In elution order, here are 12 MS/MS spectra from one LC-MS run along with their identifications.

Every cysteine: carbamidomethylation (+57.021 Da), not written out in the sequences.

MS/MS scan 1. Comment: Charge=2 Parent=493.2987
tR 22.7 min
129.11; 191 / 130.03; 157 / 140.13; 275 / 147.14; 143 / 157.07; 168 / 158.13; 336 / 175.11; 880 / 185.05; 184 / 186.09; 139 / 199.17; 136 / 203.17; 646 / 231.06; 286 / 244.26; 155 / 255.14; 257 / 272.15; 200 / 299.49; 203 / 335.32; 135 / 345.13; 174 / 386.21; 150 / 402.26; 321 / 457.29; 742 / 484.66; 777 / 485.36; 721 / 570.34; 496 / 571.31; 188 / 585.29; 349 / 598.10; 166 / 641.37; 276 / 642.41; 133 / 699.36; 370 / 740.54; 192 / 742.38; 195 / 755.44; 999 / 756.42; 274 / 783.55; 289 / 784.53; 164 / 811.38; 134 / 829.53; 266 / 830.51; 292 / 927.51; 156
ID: RSAAVLAAAR
Estimated confidence: confident, 99%
Ions assigned:
175.11 → y1
742.38 → y8
829.53 → y9
244.26 → b2
386.21 → b4
485.36 → b5
335.32 → b7(2+)
740.54 → b8
157.07 → y1-H2O
158.13 → y1-NH3
129.11 → a1
783.55 → a9
484.66 → parent-H2O(2+)

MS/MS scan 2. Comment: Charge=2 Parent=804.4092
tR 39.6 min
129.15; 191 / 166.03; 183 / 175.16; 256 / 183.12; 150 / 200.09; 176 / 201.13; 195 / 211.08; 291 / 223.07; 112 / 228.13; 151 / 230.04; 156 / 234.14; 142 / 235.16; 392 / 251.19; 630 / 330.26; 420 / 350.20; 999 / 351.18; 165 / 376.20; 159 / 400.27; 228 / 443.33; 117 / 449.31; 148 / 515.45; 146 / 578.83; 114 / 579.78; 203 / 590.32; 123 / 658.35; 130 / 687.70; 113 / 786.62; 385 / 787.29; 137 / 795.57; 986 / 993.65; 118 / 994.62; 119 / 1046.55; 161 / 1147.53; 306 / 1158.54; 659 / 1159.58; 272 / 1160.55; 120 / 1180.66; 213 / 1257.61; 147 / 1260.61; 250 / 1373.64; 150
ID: HPLITGSWATTMHR
Estimated confidence: probable, 90%
Ions assigned:
175.16 → y1
1046.55 → y9
1147.53 → y10
1260.61 → y11
1373.64 → y12
687.70 → y12(2+)
235.16 → b2
330.26 → b3-H2O
443.33 → b4-H2O or y3
795.57 → parent-H2O(2+)

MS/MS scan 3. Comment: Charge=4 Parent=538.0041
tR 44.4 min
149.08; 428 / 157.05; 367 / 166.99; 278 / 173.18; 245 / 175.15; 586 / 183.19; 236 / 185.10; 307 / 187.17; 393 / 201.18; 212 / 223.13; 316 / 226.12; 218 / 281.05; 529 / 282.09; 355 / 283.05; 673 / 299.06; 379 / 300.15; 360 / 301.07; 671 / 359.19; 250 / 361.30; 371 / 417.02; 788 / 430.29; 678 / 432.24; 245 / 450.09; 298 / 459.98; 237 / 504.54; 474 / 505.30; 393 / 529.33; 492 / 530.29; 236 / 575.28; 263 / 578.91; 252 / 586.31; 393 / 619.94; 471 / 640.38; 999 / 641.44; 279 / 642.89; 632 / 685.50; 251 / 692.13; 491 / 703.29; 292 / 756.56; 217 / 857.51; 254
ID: PSSPDSFDHADHTDPIALAR
Estimated confidence: probable, 90%
Ions assigned:
175.15 → y1
359.19 → y3
430.29 → y4
640.38 → y6
185.10 → b2
578.91 → b11(2+)
432.24 → b12(3+)
166.99 → b2-H2O
157.05 → a2 or y1-H2O
641.44 → y6 iso1

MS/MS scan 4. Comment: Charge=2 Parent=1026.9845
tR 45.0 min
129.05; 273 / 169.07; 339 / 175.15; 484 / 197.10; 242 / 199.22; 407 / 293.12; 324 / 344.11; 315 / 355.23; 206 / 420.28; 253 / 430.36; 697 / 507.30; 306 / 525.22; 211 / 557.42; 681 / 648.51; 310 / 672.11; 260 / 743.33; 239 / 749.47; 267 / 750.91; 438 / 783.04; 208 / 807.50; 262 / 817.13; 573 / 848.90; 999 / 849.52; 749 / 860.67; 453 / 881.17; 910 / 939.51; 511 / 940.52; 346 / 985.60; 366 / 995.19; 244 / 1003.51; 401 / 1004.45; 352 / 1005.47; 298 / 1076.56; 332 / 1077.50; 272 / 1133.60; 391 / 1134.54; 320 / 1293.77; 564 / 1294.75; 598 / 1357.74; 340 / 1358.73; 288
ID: YEPVM[Oxidation]GM[Oxidation]EVHVELSTATK
Estimated confidence: probable, 90%
Ions assigned:
420.28 → y4
507.30 → y5
749.47 → y7
985.60 → y9
783.04 → y14(2+)
881.17 → y16(2+)
293.12 → b2
129.05 → y1-H2O
672.11 → y12-H2O(2+)

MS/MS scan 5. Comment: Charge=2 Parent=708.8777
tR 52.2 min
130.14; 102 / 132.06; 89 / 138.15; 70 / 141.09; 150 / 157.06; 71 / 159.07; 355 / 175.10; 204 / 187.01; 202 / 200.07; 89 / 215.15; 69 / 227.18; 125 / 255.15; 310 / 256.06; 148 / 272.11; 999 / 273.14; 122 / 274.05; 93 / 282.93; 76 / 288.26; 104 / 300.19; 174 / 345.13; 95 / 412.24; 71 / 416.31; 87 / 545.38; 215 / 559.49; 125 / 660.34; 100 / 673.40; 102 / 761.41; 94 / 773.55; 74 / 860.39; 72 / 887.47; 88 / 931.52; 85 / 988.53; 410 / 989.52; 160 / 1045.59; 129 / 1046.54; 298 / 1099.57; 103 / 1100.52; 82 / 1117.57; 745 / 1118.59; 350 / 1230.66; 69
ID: WIEGGLTDELRK
Estimated confidence: confident, 99%
Ions assigned:
416.31 → y3
545.38 → y4
660.34 → y5
761.41 → y6
931.52 → y8
988.53 → y9
1117.57 → y10
559.49 → y10(2+)
1230.66 → y11
300.19 → b2
130.14 → y1-NH3
1099.57 → y10-H2O
412.24 → b3-NH3
272.11 → a2
989.52 → y9 iso1
1118.59 → y10 iso1

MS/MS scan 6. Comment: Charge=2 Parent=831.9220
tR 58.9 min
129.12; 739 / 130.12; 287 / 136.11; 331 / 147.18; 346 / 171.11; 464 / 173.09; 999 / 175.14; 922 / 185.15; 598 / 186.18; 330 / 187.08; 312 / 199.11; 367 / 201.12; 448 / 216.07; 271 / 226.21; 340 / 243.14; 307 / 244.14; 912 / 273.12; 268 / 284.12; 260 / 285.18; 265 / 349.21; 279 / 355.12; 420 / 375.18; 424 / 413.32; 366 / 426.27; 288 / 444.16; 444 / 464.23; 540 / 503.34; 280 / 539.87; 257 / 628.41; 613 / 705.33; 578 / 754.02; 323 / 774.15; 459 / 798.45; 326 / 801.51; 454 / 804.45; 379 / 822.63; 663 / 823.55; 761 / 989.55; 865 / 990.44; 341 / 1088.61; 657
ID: TVNEMVGQVGALDTTK
Estimated confidence: confident, 99%
Ions assigned:
147.18 → y1
349.21 → y3
464.23 → y4
705.33 → y7
804.45 → y8
989.55 → y10
1088.61 → y11
201.12 → b2
444.16 → b4
129.12 → y1-H2O
426.27 → b4-H2O
173.09 → a2
822.63 → parent-H2O(2+)
990.44 → y10 iso1

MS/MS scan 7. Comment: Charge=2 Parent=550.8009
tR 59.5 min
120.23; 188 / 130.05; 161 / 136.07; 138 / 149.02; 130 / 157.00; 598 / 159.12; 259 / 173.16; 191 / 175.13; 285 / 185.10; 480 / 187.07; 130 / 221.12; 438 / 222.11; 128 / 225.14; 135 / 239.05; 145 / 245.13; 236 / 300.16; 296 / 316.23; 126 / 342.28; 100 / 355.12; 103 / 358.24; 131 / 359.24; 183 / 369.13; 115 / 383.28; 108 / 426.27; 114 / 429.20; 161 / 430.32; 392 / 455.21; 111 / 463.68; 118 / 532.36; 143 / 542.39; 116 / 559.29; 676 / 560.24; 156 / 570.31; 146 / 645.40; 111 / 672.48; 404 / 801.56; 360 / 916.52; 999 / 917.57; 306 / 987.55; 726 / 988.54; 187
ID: IADEIEAALR
Estimated confidence: confident, 99%
Ions assigned:
175.13 → y1
359.24 → y3
430.32 → y4
559.29 → y5
672.48 → y6
801.56 → y7
916.52 → y8
987.55 → y9
185.10 → b2
300.16 → b3
429.20 → b4
342.28 → y3-NH3
157.00 → a2 or y1-H2O
560.24 → y5 iso1
917.57 → y8 iso1
988.54 → y9 iso1

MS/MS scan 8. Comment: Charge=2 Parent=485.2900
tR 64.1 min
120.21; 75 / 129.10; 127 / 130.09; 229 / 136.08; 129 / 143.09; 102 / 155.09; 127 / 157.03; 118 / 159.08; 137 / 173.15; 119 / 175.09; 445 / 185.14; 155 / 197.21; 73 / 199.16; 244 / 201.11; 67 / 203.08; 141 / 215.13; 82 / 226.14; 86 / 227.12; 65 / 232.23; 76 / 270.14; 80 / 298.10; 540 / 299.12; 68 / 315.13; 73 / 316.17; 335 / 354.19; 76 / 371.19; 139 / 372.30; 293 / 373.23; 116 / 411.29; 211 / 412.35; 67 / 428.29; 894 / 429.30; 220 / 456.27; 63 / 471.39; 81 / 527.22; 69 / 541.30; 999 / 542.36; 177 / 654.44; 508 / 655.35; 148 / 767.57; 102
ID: DSLLLGPVR
Estimated confidence: confident, 99%
Ions assigned:
371.19 → y3
428.29 → y4
541.30 → y5
654.44 → y6
767.57 → y7
203.08 → b2
316.17 → b3
429.30 → b4
542.36 → b5
157.03 → y1-H2O
354.19 → y3-NH3
185.14 → b2-H2O
298.10 → b3-H2O
175.09 → y1 or a2
411.29 → b4-H2O or y4-NH3
655.35 → y6 iso1

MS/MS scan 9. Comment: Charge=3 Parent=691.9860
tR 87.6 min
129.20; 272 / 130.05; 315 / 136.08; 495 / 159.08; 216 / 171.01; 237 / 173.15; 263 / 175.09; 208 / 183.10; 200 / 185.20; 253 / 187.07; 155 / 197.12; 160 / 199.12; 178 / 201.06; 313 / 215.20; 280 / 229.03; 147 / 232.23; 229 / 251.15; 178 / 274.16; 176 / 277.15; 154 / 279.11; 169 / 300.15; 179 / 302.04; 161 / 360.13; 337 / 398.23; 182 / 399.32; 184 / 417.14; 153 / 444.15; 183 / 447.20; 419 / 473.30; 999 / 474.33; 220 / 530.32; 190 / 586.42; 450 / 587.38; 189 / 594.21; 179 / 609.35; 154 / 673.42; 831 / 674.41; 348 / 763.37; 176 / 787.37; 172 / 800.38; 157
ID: AVEM[Oxidation]FYDDDADLSIIQGR
Estimated confidence: confident, 99%
Ions assigned:
175.09 → y1
232.23 → y2
360.13 → y3
473.30 → y4
586.42 → y5
673.42 → y6
171.01 → b2
300.15 → b3
447.20 → b4
594.21 → b5
136.08 → Imm-Y
474.33 → y4 iso1
674.41 → y6 iso1

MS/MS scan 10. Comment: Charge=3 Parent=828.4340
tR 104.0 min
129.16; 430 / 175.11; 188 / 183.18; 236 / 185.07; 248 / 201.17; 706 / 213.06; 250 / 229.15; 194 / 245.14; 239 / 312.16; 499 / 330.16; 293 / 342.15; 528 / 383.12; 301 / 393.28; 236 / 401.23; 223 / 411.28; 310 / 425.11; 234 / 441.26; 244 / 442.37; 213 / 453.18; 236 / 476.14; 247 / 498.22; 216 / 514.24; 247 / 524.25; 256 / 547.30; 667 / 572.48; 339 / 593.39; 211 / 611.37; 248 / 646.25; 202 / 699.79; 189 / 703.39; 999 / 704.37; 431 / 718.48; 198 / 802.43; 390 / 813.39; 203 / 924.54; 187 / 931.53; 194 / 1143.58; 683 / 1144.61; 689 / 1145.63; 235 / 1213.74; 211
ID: EVTVLSLAEIGVEPDEVGVANAGSK
Estimated confidence: probable, 90%
Ions assigned:
476.14 → y5
547.30 → y6
646.25 → y7
703.39 → y8
802.43 → y9
931.53 → y10
1143.58 → y12
572.48 → y12(2+)
229.15 → b2
330.16 → b3
813.39 → b8
129.16 → y1-H2O
312.16 → b3-H2O
411.28 → b4-H2O
611.37 → b6-H2O
924.54 → b9-H2O
201.17 → a2
401.23 → a4
524.25 → b5-H2O or y11(2+)
704.37 → y8 iso1

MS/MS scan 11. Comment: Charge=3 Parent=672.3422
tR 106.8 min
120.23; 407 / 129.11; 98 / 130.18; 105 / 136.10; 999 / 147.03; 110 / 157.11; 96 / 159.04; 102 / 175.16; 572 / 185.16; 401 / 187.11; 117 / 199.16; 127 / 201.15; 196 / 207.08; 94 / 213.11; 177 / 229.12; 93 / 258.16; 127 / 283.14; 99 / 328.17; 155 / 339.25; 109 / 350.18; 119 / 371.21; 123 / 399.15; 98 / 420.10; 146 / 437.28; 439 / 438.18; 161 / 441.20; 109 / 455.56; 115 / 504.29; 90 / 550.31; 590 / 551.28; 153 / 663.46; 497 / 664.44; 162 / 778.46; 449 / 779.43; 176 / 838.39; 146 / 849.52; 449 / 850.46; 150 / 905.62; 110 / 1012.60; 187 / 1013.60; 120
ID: IVDLQEGTFYADLIFDR
Estimated confidence: confident, 99%
Ions assigned:
175.16 → y1
437.28 → y3
550.31 → y4
663.46 → y5
778.46 → y6
849.52 → y7
1012.60 → y8
213.11 → b2
328.17 → b3
441.20 → b4
157.11 → y1-H2O
185.16 → a2
120.23 → Imm-F
136.10 → Imm-Y
438.18 → y3 iso1
551.28 → y4 iso1
664.44 → y5 iso1
779.43 → y6 iso1
850.46 → y7 iso1
1013.60 → y8 iso1

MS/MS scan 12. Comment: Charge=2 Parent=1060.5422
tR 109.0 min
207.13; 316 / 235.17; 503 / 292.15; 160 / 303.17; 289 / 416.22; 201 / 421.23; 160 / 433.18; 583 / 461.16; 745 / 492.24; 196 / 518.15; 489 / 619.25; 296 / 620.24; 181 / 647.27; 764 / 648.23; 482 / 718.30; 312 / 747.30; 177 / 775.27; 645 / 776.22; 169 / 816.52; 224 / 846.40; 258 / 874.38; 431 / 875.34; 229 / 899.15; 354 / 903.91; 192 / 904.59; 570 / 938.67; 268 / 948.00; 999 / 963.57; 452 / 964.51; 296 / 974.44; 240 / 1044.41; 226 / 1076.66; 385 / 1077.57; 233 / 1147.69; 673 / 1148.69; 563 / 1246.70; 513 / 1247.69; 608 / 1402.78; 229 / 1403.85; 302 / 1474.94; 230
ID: [Gln->pyro-Glu]-QDPHGEAGVVAIFSEALLAGR
Estimated confidence: confident, 99%
Ions assigned:
303.17 → y3
416.22 → y4
816.52 → y8
963.57 → y9
1076.66 → y10
1147.69 → y11
1246.70 → y12
1402.78 → y14
899.15 → y18(2+)
948.00 → y19(2+)
461.16 → b4
518.15 → b5
647.27 → b6
718.30 → b7
775.27 → b8
874.38 → b9
1044.41 → b11
938.67 → y19-H2O(2+)
433.18 → a4
619.25 → a6
747.30 → a8
846.40 → a9
776.22 → b8 iso1
875.34 → b9 iso1
964.51 → y9 iso1
1077.57 → y10 iso1
1148.69 → y11 iso1

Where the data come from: Organism(s): Mycolicibacterium smegmatis. Sample details: material: whole cells; medium: Middlebrook 7H9; time: mid-exponential phase (OD600 0.8); genotype: nagA deletion mutant. Protease for the digest: trypsin. Spectrometer: Orbitrap Fusion. Fragment tolerance: 0.5 m/z.